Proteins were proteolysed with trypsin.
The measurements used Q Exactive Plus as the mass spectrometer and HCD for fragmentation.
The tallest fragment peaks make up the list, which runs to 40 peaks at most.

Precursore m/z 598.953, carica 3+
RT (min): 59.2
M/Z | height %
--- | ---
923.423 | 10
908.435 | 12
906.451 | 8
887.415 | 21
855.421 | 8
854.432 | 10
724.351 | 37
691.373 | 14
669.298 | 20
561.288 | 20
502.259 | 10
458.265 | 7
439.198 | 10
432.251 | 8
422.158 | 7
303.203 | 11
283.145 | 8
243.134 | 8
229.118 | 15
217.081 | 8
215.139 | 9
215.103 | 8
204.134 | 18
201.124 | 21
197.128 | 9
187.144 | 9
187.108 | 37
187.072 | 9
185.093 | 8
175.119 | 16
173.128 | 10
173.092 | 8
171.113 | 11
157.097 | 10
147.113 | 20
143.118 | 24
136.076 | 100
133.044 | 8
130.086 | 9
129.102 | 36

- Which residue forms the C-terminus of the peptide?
  K (lysine).

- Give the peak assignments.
  147.11 y1 +K; 204.13 y2 +G; 303.20 y3 +V; 561.29 y5 +EE; 724.35 y6 +Y; 887.42 y7 +Y; 669.30 y11 2+; 173.09 b3 2+ +SKE; 458.27 b4 +I; 908.44 b8; 129.10 y1-H2O; 130.09 y1-NH3; 187.11 y2-NH3; 157.10 internal VG; 201.12 internal EV-CO; 215.14 internal EI-CO; 217.08 internal SE; 229.12 internal EV; 243.13 internal EI; 422.16 internal YEE; 136.08 imm(Y)

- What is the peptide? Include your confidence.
    SKEIFSSEYYEEVGK (secure)

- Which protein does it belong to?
  Thioredoxin family protein (GL50803_009045, A8BXY7, Giardia intestinalis), residues 267 to 281.

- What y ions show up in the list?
  y1, y2, y3, y5, y6, y7 and y11.

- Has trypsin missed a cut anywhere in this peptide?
  Missed cleavages: 1; C-terminal to K2.

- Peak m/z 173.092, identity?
  The peak at m/z 173.092 is b3 2+: the first 3 residues (SKE), charge 2+.